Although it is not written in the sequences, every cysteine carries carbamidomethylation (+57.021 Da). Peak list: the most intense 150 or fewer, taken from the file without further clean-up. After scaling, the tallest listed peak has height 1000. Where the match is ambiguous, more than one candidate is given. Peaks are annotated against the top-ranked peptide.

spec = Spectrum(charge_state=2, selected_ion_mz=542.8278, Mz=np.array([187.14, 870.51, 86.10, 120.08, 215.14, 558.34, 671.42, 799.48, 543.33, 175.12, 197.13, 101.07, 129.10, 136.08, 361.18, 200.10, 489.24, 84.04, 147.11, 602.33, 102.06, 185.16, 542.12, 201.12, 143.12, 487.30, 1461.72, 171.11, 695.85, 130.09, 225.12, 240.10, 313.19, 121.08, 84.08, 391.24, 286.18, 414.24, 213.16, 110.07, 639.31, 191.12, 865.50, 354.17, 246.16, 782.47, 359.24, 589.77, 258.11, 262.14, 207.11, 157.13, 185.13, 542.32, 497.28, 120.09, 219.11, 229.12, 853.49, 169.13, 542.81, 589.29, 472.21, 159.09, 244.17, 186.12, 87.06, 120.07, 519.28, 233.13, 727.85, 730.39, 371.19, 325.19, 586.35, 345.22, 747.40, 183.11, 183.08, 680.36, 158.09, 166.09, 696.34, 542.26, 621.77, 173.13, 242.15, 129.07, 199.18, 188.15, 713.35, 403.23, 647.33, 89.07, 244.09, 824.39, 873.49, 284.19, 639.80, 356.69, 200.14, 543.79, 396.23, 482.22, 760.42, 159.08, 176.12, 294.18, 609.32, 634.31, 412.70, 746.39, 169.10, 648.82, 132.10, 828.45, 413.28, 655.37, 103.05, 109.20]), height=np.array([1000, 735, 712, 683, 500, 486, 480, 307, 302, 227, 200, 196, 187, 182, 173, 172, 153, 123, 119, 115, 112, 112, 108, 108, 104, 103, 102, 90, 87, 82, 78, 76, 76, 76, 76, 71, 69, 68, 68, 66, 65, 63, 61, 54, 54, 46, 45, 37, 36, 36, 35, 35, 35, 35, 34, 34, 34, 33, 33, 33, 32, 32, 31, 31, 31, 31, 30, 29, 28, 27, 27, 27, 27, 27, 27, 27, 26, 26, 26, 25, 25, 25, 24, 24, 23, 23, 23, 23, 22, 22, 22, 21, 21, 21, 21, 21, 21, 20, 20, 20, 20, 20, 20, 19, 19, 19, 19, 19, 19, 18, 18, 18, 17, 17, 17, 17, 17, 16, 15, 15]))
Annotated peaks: 175.12 y1 +R, 246.16 y2 +A, 359.24 y3 +L, 487.30 y4 +Q, 558.34 y5 +A, 671.42 y6 +I, 799.48 y7 +Q, 870.51 y8 +A, 215.14 b2 +TL, 286.18 b3 +A, 414.24 b4 +Q, 158.09 y1-NH3, 853.49 y8-NH3, 197.13 b2-H2O, 396.23 b4-H2O, 187.14 a2, 157.13 internal LA-CO, 185.13 internal LA, 200.10 internal AQ, 242.15 internal QI, 313.19 internal LAQ, 84.04 immonium Q-NH3, 86.10 immonium L/I, 101.07 immonium Q, 176.12 y1 isotope, 188.15 a2 isotope
Match: TLAQIAQLAR
How sure: 99%
Not ruled out: nothing close
Mods: none; Chemical formula: C47H85N15O14; Explained intensity: 52%; Bonds covered: 8 of 9; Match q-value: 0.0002; From protein: CN hydrolase domain-containing protein (SMACR_04139, A0A8S8ZP07); Organism: Sordaria macrospora; Observed mass: 1083.641 Da

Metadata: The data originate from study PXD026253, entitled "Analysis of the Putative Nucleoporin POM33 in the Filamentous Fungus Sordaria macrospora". Species sampled: Sordaria macrospora. Sample conditions: material: mycelium; medium: biomalt maize medium (BMM), liquid; time: 3 days growth; extract: anti-TagRFP-T pulldown, in-gel tryptic digest. The peptides result from digestion with trypsin. Mass spectrometer used: Q Exactive HF. Note that fragments of known charge are reported as if singly charged.